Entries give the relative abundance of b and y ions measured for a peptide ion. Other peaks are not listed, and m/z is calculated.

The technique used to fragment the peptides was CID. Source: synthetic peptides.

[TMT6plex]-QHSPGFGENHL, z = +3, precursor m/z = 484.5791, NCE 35
248.147 190 b2++
256.627 10 y4++
269.161 90 y2
291.664 699 b3++
340.190 50 b4++
358.229 70 b1
358.672 20 y6++
368.701 70 b5++
383.204 60 y3
387.182 10 y7++
435.709 999 y8++
442.235 230 b6++
470.746 250 b7++
495.288 230 b2
512.246 10 y4
535.267 110 b8++
547.754 10 y10++
569.268 110 y5
582.320 639 b3
592.288 110 b9++
716.336 50 y6
773.358 60 y7
870.410 250 y8

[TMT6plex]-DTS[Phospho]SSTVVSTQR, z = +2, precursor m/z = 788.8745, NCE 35
303.178 90 y2
345.197 420 b1
404.225 110 y3
439.241 20 y8++
446.245 130 b2
491.257 659 y4
590.326 559 y5
613.243 40 b3
616.780 40 y11++
689.394 390 y6
700.275 240 b4
877.474 220 y8
888.355 30 b6
964.506 999 y9
987.423 70 b7
1086.492 470 b8
1131.504 60 y10
1173.524 30 b9
1232.552 140 y11
1402.630 50 b11

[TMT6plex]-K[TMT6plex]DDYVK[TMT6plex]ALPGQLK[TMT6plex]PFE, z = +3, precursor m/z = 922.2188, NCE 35
351.731 20 b2++
392.182 20 y3
409.245 40 b3++
572.832 30 y8++
587.428 40 b1
629.374 10 y9++
702.455 150 b2
718.939 440 b6++
749.440 110 y4
754.458 889 b7++
811.000 999 b8++
817.482 330 b3
843.521 80 y11++
859.526 30 b9++
862.524 60 y5
888.037 30 b10++
893.056 60 y12++
952.066 130 b11++
974.587 250 y13++
980.545 30 b4
990.582 30 y6
1008.608 100 b12++
1032.101 190 y14++
1047.604 50 y7
1079.614 50 b5
1089.614 40 y15++
1144.656 769 y8
1187.237 60 b13++
1257.740 80 y9
1328.778 60 y10
1436.872 20 b6
1507.909 20 b7
1620.993 60 b8
1686.035 20 y11

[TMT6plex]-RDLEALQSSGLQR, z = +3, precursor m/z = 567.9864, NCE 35
175.119 70 y1
193.639 30 b1++
251.153 340 b2++
303.178 60 y2
307.695 50 b3++
372.216 569 b4++
386.271 10 b1
407.735 450 b5++
416.262 50 y3
444.749 10 y8++
464.277 639 b6++
473.283 380 y4
501.298 60 b2
528.306 869 b7++
560.315 290 y5
571.822 10 b8++
601.330 30 y11++
614.382 20 b3
615.338 120 b9++
643.849 290 b10++
647.347 999 y6
700.391 340 b11++
743.425 90 b4
764.420 270 b12++
775.406 569 y7
814.462 130 b5
888.490 140 y8
927.546 180 b6
959.527 200 y9
1055.605 40 b7
1088.569 20 y10
1201.654 100 y11

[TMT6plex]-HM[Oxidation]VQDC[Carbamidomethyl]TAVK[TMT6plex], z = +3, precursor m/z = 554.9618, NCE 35
257.636 16 b2++
307.170 32 b3++
367.229 48 b1
371.199 226 b4++
376.276 870 y1
404.233 97 y5++
428.713 644 b5++
461.747 32 y6++
475.344 999 y2
508.728 354 b6++
514.265 177 b2
525.776 113 y7++
546.381 870 y3
559.252 48 b7++
594.771 741 b8++
613.333 129 b3
644.305 596 b9++
647.429 322 y4
648.828 81 y9++
741.392 113 b4
807.460 97 y5
856.418 113 b5
922.487 81 y6
1016.449 16 b6

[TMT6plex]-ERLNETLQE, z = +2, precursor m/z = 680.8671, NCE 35
276.119 30 y2
359.213 30 b1
371.724 30 b4++
436.245 120 b5++
486.769 150 b6++
501.764 20 y8++
515.314 30 b2
543.311 160 b7++
607.341 999 b8++
628.398 20 b3
742.441 30 b4
871.484 60 b5
972.531 60 b6
1002.521 40 y8
1085.615 170 b7
1213.674 20 b8

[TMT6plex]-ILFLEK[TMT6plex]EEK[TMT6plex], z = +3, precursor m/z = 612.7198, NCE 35
188.642 40 y1++
343.254 410 b1
376.276 250 y1
456.338 300 b2
496.313 619 y4++
505.318 270 y2
560.834 200 y5++
601.899 100 b6++
617.376 130 y6++
634.361 180 y3
666.421 380 b7++
690.911 819 y7++
716.491 180 b4
730.942 370 b8++
747.453 999 y8++
845.533 340 b5
991.619 50 y4
1120.661 30 y5
1233.745 20 y6

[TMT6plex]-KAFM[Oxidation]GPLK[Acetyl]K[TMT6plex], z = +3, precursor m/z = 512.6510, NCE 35
273.694 40 y2++
288.689 10 b3++
330.236 40 y3++
362.207 210 b4++
376.276 909 y1
378.763 569 y4++
390.717 100 b5++
407.273 889 y5++
429.302 90 b2
439.244 80 b6++
480.791 250 y6++
495.786 260 b7++
546.381 340 y2
554.325 60 y7++
576.371 210 b3
580.839 999 b8++
659.465 60 y3
723.406 300 b4
756.518 120 y4
780.428 250 b5
813.540 190 y5
990.564 10 b7

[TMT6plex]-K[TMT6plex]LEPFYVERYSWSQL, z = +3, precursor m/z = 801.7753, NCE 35
294.218 79 b1++
347.193 26 y3
350.760 53 b2++
415.281 999 b3++
463.807 79 b4++
533.272 26 y4
537.342 289 b5++
587.428 158 b1
618.873 342 b6++
665.825 53 y10++
668.407 158 b7++
700.512 263 b2
732.929 158 b8++
739.359 131 y11++
783.367 263 y6
787.886 158 y12++
810.979 105 b9++
829.555 316 b3
892.511 131 b10++
926.608 79 b4
936.027 421 b11++
939.468 158 y7
1029.067 684 b12++
1068.511 158 y8
1072.583 552 b13++
1073.676 131 b5
1136.612 210 b14++
1167.579 105 y9
1330.643 79 y10
1574.764 289 y12

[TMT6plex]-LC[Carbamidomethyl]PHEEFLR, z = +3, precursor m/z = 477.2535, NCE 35
175.119 123 y1
288.203 35 y2
343.254 105 b1
347.182 70 y5++
369.202 473 b4++
415.711 105 y6++
433.723 473 b5++
435.271 263 y3
464.238 228 y7++
498.245 280 b6++
503.285 754 b2
544.253 53 y8++
564.314 543 y4
571.779 245 b7++
600.338 70 b3
628.321 123 b8++
693.357 999 y5
737.397 70 b4
830.416 140 y6
927.468 53 y7

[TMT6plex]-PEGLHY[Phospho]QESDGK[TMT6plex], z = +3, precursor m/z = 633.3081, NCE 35
274.666 20 y3++
327.223 20 b1
376.276 260 y1
382.219 480 b5++
433.297 999 y2
446.732 30 y6++
456.266 130 b2
503.733 769 b6++
513.287 120 b3
548.324 360 y3
568.247 539 y7++
626.371 250 b4
636.777 20 y8++
675.800 290 b9++
693.319 40 y9++
721.829 100 y10++
733.314 699 b10++
761.824 60 b11++
763.430 320 b5
764.399 490 y5
786.351 40 y11++
892.457 170 y6
1006.460 90 b6
1134.518 10 b7
1135.487 90 y7

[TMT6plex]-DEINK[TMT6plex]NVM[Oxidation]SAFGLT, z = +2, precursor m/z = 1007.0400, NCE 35
345.197 100 b1
474.240 70 b2
587.324 80 b3
636.372 140 b7++
701.367 50 b4
709.889 130 b8++
742.344 10 y7
753.405 160 b9++
788.924 509 b10++
862.458 609 b11++
890.969 999 b12++
947.511 919 b13++
1058.625 80 b5
1172.668 80 b6
1271.736 140 b7
1312.713 20 y10
1418.771 50 b8
1426.756 20 y11
1505.803 10 b9
1539.840 30 y12
1576.840 20 b10
1668.883 50 y13

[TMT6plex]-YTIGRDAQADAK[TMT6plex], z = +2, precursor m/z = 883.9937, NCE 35
376.276 70 y1
393.234 40 b1
447.313 759 y2
468.261 10 b6++
494.281 30 b2
562.340 50 y3
580.815 10 y9++
603.327 20 b9++
607.365 30 b3
633.377 40 y4
637.357 20 y10++
660.841 390 b10++
664.387 20 b4
687.881 20 y11++
696.359 20 b11++
761.435 20 y5
820.488 60 b5
832.473 340 y6
935.515 310 b6
947.500 80 y7
1006.552 20 b7
1134.610 40 b8
1160.622 40 y9
1205.648 50 b9
1273.706 20 y10
1320.675 999 b10
1374.754 40 y11
1391.712 50 b11